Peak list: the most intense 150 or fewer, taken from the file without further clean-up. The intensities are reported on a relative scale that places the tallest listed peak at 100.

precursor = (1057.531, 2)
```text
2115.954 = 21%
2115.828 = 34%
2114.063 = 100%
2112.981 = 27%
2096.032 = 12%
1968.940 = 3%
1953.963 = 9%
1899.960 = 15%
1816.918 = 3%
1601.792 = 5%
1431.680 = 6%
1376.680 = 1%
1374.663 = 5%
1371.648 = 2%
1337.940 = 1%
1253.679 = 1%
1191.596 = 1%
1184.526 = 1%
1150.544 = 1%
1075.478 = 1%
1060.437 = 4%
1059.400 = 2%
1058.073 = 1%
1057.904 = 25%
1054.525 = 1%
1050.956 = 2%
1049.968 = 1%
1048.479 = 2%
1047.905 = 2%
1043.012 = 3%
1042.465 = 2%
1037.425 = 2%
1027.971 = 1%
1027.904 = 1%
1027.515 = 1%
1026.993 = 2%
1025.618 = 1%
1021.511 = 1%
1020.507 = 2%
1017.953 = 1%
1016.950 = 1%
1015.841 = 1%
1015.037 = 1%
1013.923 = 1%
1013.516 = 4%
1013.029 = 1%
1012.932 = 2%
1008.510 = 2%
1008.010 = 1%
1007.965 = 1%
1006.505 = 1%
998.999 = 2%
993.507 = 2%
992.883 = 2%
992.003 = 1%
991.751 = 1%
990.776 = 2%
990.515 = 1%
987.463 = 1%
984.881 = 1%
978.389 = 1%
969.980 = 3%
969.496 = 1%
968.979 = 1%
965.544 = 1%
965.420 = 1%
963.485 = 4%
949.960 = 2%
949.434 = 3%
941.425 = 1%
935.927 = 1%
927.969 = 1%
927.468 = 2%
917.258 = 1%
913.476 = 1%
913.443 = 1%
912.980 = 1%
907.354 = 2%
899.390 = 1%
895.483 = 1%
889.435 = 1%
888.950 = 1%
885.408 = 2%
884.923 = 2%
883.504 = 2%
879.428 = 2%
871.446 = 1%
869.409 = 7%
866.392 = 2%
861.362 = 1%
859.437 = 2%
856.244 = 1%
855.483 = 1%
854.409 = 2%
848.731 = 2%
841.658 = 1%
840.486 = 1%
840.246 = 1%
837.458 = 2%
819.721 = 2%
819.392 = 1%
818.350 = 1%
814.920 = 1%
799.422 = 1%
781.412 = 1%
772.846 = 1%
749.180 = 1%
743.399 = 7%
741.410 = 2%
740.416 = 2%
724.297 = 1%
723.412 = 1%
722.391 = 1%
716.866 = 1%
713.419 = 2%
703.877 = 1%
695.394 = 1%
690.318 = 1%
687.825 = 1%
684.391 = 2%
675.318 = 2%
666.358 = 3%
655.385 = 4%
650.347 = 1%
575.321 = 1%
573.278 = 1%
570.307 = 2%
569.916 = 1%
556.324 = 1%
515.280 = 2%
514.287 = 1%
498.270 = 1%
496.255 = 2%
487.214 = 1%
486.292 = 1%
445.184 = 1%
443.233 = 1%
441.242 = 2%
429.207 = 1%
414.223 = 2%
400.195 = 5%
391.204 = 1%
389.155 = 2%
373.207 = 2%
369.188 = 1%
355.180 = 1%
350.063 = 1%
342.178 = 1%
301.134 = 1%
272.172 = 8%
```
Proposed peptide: VNWLGLGPQENYPDRLTAA
Reliability: fairly high, 90%
Modified residues: none
Molecular formula: C95H144N26O29
Calculated monoisotopic mass: 2113.0593 Da
Matched intensity: 33%
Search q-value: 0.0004
Species: Escherichia coli
Neutral mass: 2113.047 Da
Cleavage: one end was not made by the enzyme
Residues whose order the peaks leave open: N2-W3, Q9-E10, N11-Y12, P13-T17
Annotated peaks:
* 400.20 = b3
* 496.26 = b4-NH3
* 514.29 = y5-NH3
* 570.31 = b5
* 666.36 = b6-NH3
* 687.83 = y12++
* 722.39 = b7-H2O
* 740.42 = b7
* 743.40 = y7
* 837.46 = b8
* 889.44 = y8-NH3
* 968.98 = b17-NH3++
* 999.00 = y18-H2O++
* 1008.01 = y18++
* 1008.51 = y18++ iso1
* 1013.03 = b18++
* 1020.51 = y9
* 1021.51 = y9 iso1
* 1191.60 = b11-NH3
* 1371.65 = b12
* 1374.66 = y12
* 1431.68 = y13
* 1601.79 = y15
* 1953.96 = b17
* 2114.06 = precursor

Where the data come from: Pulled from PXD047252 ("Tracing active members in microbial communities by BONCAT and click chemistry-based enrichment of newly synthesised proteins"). The study covers Saccharomyces cerevisiae and Escherichia coli str. K-12 substr. W3110. Sample details: extract: newly synthesised protein eluate (amino acid-blocked streptavidin beads). Proteins were cut into peptides with trypsin. Instrument used: Bruker Daltonics timsTOF series.